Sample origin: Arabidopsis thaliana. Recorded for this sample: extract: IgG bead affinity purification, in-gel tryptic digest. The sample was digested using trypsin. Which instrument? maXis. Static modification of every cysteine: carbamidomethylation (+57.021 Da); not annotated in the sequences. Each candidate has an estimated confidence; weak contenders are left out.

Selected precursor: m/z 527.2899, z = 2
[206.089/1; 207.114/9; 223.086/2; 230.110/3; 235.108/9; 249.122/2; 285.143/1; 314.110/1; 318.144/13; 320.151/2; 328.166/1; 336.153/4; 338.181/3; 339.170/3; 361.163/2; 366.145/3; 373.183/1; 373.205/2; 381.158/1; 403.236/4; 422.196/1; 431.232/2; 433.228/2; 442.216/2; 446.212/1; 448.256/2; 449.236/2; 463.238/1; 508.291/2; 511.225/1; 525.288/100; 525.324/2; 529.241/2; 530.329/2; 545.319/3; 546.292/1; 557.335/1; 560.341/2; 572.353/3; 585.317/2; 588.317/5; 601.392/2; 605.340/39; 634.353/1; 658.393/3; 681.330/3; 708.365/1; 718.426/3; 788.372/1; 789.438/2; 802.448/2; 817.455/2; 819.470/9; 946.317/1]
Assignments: y2+ +YR = 338.181; y4+ +GL = 508.291; y5+ +P = 605.340; y6+ +L = 718.426; y7+ +T = 819.470; b2+ +SF = 235.108; b3+ +T = 336.153; b4+ +L = 449.236; b5+ +P = 546.292; y5-NH3+ = 588.317; y7-NH3+ = 802.448; b3-H2O+ = 318.144; b4-H2O+ = 431.232; a2+ = 207.114
Call: SFTLPGLYR
Confidence in the match: 0.99
Theoretical neutral mass: 1052.5655 Da
Share of listed intensity explained: 37%
Neutral mass: 1052.565 Da